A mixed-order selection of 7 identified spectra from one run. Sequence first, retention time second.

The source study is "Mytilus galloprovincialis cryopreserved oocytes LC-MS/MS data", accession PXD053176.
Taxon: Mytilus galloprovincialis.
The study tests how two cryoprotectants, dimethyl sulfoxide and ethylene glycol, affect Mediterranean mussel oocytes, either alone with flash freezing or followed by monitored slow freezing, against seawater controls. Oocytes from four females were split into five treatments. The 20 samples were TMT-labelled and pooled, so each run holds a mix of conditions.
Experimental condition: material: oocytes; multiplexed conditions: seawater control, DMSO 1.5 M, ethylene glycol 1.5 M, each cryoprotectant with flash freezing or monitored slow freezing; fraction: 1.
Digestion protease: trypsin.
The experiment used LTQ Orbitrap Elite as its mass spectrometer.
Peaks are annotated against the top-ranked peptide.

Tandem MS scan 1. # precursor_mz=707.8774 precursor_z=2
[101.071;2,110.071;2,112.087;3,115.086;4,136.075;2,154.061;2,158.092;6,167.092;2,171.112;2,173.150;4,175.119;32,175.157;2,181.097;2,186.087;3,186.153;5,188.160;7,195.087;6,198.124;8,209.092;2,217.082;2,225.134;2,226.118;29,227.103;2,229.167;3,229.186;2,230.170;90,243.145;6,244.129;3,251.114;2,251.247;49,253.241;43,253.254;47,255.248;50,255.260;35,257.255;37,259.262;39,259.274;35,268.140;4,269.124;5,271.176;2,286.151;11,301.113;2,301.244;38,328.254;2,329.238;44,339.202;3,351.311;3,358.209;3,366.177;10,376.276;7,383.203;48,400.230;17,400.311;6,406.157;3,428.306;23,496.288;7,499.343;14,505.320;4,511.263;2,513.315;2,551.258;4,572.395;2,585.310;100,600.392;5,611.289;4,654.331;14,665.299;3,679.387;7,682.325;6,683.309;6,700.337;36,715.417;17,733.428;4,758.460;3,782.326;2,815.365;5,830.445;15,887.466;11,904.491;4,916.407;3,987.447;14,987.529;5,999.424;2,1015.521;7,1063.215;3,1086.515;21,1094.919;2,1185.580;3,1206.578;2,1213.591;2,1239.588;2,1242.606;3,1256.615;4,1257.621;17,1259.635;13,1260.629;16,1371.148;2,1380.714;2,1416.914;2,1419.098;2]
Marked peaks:
imm(Q) 101.07
imm(R-NH3) 112.09
y1-NH3 158.09
y1 175.12
cleaved tag 230.17
y2-NH3 286.15
internal-N(deam)GQ 301.11
a1 301.24
b1 329.24
y3-NH3 383.20
y3 400.23
a2 400.31
b2 428.31
b3 499.34
y4-NH3 511.26
a4 572.40
y5 585.31
b4 600.39
y6-NH3 683.31
y6 700.34
b5 715.42
y7 815.37
b6 830.45
b7 887.47
y8 916.41
y9 987.45
a8 987.53
b8 1015.52
y10 1086.52
Peptide candidates:
1. (tmt)-VVATDN(deam)GQPQR	high, 99%
tR = 62.7 min

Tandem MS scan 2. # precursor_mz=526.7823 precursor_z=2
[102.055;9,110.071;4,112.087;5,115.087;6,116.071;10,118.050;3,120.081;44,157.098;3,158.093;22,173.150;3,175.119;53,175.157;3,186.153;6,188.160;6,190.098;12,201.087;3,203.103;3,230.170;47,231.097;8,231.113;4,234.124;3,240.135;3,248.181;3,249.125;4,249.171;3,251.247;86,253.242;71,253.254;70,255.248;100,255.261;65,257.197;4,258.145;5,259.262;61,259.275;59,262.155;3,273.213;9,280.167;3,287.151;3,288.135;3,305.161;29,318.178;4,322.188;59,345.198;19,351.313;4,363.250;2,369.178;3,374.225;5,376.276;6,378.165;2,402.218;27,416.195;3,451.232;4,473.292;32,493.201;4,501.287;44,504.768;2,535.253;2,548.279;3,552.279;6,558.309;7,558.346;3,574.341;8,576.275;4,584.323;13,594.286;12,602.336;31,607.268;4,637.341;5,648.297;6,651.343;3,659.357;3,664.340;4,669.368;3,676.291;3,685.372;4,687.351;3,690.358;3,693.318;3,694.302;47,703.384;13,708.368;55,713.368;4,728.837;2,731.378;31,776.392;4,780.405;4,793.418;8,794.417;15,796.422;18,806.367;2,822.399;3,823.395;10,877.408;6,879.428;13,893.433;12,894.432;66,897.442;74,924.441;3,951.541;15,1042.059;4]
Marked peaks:
imm(E) 102.06
imm(R-NH3) 112.09
imm(F) 120.08
y1-NH3 158.09
y1 175.12
cleaved tag 230.17
internal-GVT-H2O 240.14
internal-GVT 258.15
y2-NH3 305.16
y2 322.19
b1 345.20
a2 374.23
internal-TEF 378.17
b2 402.22
y3 451.23
a3 473.29
b3 501.29
y4-NH3 535.25
y4 552.28
a4 574.34
b4-H2O 584.32
b4 602.34
y5 651.34
y6-H2O 690.36
a5 703.38
y6 708.37
b5-H2O 713.37
b5 731.38
Peptide candidates:
1. (tmt)-N(deam)GVTEFR	high, 99%
tR = 76.7 min

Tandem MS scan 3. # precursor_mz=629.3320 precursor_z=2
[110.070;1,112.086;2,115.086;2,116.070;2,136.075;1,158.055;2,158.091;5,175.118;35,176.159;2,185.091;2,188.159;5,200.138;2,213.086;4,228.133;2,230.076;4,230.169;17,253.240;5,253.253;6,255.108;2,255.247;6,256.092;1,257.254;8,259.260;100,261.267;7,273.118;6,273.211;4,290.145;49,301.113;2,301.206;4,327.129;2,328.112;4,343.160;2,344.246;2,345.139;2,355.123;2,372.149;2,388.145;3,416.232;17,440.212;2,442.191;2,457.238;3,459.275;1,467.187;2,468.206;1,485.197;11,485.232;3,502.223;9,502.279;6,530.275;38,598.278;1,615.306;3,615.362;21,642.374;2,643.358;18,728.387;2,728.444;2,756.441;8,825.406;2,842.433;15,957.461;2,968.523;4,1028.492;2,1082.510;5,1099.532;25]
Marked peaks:
imm(R-NH3) 112.09
y1-NH3 158.09
y1 175.12
internal-PD-CO 185.09
internal-NI-CO 200.14
internal-PD 213.09
internal-NI 228.13
internal-DN 230.08
cleaved tag 230.17
y2-NH3 273.12
a1 273.21
y2 290.15
b1 301.21
internal-PDD 328.11
internal-DNI 343.16
y3-NH3 388.15
b2 416.23
y4-NH3 485.20
y4 502.22
a3 502.28
b3 530.28
y5-NH3 598.28
y5 615.31
a4 615.36
b4 643.36
y6 728.39
a5 728.44
b5 756.44
y7-NH3 825.41
y7 842.43
y8 957.46
b7 968.52
Peptide candidates:
1. (tmt)-ADNILPDDR	high, 99%
tR = 89.9 min

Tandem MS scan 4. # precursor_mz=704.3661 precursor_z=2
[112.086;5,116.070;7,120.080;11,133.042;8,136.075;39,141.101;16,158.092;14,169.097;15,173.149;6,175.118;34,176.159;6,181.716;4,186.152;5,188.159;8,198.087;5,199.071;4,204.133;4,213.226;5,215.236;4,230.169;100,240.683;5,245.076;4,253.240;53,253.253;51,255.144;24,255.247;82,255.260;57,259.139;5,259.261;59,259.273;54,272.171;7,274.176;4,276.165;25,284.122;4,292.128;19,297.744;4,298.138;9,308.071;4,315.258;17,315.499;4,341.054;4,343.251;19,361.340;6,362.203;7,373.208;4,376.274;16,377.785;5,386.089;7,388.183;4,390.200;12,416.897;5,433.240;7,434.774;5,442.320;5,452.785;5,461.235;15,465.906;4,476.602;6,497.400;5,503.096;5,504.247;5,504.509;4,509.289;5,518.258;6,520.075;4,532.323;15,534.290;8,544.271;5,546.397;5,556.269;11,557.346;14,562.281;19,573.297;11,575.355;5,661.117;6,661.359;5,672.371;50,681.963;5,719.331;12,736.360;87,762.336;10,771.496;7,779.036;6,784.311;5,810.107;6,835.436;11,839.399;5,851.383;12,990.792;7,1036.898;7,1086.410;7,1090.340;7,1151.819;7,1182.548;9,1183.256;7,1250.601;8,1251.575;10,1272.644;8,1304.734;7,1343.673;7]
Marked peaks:
imm(R-NH3) 112.09
imm(Y) 136.08
y1-NH3 158.09
y1 175.12
cleaved tag 230.17
y2-NH3 259.14
y2 276.17
internal-PAE 298.14
a1 315.26
b1 343.25
y3-NH3 388.18
b2 442.32
y5-NH3 556.27
b3 557.35
y5 573.30
b4 672.37
y6-NH3 719.33
y6 736.36
b5 835.44
y7 851.38
Peptide candidates:
1. (tmt)-IVDN(deam)YPAETR	high, 99%
tR = 94.0 min

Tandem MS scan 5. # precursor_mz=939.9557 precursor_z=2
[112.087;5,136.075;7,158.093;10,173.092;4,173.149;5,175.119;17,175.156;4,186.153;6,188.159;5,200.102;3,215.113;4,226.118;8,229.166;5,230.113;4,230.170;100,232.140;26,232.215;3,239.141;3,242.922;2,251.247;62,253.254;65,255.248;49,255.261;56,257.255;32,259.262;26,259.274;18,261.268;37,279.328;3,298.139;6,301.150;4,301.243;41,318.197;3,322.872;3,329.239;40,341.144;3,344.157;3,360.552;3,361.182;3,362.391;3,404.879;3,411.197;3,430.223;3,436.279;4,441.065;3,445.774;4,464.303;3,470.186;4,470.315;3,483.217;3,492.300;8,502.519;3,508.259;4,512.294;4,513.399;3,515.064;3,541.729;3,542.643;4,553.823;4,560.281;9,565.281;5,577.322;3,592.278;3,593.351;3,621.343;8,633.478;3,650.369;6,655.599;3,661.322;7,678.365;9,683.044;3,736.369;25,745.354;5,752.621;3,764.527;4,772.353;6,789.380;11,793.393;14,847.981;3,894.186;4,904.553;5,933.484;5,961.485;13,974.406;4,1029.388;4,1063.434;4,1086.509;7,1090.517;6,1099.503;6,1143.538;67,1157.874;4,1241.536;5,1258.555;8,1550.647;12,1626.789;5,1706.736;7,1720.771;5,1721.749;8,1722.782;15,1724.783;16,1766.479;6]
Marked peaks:
imm(R-NH3) 112.09
imm(Y) 136.08
y1-NH3 158.09
y1 175.12
y2-NH3 215.11
internal-GPA 226.12
cleaved tag 230.17
y2 232.14
internal-PAE 298.14
internal-QTA 301.15
a1 301.24
b1 329.24
internal-N(deam)GPA 341.14
y3-NH3 344.16
y3 361.18
a2 464.30
b2 492.30
y5 560.28
a3 593.35
b3 621.34
y6 661.32
b4 736.37
y7-NH3 772.35
y7 789.38
b5 793.39
a7 933.48
b7 961.49
y10 1086.51
b8 1090.52
y11 1143.54
y12-NH3 1241.54
y12 1258.56
y14 1550.65
Peptide candidates:
1. (tmt)-VYEN(deam)GPAEQTAQEGR	high, 99%
tR = 78.0 min

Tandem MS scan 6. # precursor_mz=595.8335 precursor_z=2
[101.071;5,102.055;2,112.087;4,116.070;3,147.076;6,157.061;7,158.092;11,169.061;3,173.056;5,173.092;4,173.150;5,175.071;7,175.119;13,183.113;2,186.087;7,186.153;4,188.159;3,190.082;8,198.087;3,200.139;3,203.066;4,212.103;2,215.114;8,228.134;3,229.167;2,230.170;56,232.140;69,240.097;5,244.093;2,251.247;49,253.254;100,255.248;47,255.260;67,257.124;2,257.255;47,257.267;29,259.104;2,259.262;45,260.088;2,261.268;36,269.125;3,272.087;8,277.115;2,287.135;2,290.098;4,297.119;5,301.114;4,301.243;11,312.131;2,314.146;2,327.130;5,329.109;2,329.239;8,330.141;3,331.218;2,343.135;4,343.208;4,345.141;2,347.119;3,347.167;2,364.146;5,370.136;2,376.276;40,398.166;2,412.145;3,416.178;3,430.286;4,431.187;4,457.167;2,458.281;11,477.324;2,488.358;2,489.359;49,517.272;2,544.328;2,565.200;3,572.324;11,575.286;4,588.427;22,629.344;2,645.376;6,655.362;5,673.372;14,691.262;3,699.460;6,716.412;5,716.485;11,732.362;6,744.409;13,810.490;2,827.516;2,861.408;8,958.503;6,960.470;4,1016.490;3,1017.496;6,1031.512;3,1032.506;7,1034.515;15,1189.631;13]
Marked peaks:
imm(Q) 101.07
a2 147.08
b2-H2O 157.06
b2 175.07
cleaved tag 230.17
b3-H2O 272.09
b3 290.10
b4-H2O 329.11
b4 347.12
y1 376.28
b5-H2O 457.17
y2 489.36
y3 588.43
y4-NH3 699.46
y4 716.49
y5-NH3 827.52
Peptide candidates:
1. SSDGQQVLK(tmt)	high, 99%
tR = 59.7 min

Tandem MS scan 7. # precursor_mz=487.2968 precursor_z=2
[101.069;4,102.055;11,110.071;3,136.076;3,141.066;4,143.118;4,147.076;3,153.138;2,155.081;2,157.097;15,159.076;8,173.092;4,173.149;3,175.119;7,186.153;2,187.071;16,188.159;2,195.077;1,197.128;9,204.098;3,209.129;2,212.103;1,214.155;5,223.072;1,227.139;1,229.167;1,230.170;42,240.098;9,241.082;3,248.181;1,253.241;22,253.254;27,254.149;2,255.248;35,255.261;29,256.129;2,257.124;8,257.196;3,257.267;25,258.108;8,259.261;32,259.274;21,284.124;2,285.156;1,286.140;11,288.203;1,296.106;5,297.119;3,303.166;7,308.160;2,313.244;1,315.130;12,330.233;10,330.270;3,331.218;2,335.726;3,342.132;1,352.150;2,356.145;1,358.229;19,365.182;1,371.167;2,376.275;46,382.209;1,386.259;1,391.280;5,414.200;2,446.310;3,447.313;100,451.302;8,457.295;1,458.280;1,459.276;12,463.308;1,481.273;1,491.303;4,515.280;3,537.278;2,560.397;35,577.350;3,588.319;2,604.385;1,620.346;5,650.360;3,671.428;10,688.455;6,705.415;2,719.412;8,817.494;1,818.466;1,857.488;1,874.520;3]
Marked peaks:
imm(E) 102.06
b2 157.10
cleaved tag 230.17
b3 286.14
internal-GEQ-H2O 297.12
internal-GEQ 315.13
y1 376.28
b4 414.20
y2 447.31
y3 560.40
y4-NH3 671.43
y4 688.46
y5 817.49
y6-NH3 857.49
y6 874.52
Peptide candidates:
1. VGEQIAK(tmt)	high, 99%
tR = 59.6 min